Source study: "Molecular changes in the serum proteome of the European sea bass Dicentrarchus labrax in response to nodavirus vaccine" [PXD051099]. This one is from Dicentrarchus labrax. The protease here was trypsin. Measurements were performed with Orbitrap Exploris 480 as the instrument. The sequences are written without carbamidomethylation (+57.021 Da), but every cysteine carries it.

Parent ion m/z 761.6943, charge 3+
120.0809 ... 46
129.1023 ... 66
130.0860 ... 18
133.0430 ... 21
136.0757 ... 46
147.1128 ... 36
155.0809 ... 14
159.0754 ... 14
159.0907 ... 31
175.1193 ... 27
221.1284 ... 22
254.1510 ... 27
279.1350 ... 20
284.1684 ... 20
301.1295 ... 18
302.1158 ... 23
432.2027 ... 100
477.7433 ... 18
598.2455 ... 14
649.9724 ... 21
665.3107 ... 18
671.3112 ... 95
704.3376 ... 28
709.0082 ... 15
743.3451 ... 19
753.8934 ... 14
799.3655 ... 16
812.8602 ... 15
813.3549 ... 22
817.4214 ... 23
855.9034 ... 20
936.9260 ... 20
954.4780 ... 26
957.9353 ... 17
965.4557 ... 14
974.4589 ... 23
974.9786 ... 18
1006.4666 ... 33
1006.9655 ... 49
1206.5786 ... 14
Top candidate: ASLPGM(+15.99)LEDGGDGLHISDAFHK (good)
Mods: oxidation on M6
Share of listed intensity explained: 56%
Cleavages seen: 10 of 21
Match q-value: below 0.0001
Source protein: Antithrombin-III (serpinc1, A0A8P4GC31)
Order not shown by the fragments: A1-S2, G5-M6, E8-L14, S17-F20
Labelled peaks: 120.0809 is imm F | 129.1023 is y1-H2O | 130.0860 is y1-NH3 | 147.1128 is y1 | 159.0754 is b2 | 254.1510 is b3-H2O | 284.1684 is y2 | 302.1158 is internal-PGM(+15.99) | 477.7433 is y8 2+ | 671.3112 is y19 3+ | 704.3376 is y6 | 709.0082 is y20 3+ | 799.3655 is y15 2+ | 817.4214 is y7 | 855.9034 is y16 2+ | 954.4780 is y8 | 957.9353 is y18 2+ | 974.4589 is y19-CH4SO 2+ | 1006.4666 is y19 2+ | 1006.9655 is y19 2+ M+1